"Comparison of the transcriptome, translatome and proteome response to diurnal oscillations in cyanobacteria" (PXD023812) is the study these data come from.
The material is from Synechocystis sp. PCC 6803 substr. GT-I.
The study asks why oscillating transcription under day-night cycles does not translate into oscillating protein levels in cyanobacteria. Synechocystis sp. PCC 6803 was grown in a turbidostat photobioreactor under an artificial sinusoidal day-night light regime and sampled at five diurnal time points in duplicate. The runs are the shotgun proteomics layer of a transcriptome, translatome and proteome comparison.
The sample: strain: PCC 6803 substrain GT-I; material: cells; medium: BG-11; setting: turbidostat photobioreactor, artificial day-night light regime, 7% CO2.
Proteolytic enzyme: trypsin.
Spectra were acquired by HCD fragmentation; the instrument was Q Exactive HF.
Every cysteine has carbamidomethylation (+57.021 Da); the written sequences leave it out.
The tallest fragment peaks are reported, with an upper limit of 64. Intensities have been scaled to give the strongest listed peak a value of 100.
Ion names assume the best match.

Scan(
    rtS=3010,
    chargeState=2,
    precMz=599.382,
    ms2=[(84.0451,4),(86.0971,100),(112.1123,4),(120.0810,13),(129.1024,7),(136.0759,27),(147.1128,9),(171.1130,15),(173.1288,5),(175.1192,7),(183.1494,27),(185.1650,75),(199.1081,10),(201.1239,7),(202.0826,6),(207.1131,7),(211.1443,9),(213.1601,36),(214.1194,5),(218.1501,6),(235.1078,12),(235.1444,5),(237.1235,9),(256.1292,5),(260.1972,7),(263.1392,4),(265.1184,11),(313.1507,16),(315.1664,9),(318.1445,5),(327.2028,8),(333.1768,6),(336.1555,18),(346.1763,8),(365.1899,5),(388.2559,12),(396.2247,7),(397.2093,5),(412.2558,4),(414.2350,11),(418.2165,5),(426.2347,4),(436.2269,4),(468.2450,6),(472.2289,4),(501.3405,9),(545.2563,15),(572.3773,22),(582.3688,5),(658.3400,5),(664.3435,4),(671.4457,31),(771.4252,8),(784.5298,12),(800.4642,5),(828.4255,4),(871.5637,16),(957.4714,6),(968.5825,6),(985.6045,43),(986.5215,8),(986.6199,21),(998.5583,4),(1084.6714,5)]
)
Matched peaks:
147.11 → y1+ +K
260.20 → y2+ +L
388.26 → y4+ +GA
501.34 → y5+ +L
572.38 → y6+ +A
671.45 → y7+ +V
784.53 → y8+ +L
871.56 → y9+ +S
985.60 → y10+ +N
1084.67 → y11+ +V
213.16 → b2+ +IV
327.20 → b3+ +N
414.24 → b4+ +S
129.10 → y1-H2O+
968.58 → y10-NH3+
396.22 → b4-H2O+
397.21 → b4-NH3+
185.17 → a2+
171.11 → VA internal
173.13 → SL-CO internal
201.12 → SL internal
202.08 → NS internal
214.12 → VN internal
315.17 → NSL internal
86.10 → imm. L/I
Suggested sequence: IVNSLVALGALK
Match confidence: 99%
Mods: none | Formula: C55H100N14O15 | Calculated monoisotopic mass: 1196.7493 Da | Cleavages seen: 10 of 11 | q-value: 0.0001 | From protein: Uncharacterized protein sll1770 (sll1770, P73627) | Position in protein: 366-377 | Measured neutral mass: 1196.749 Da | Stretches of unproven order: G9-A10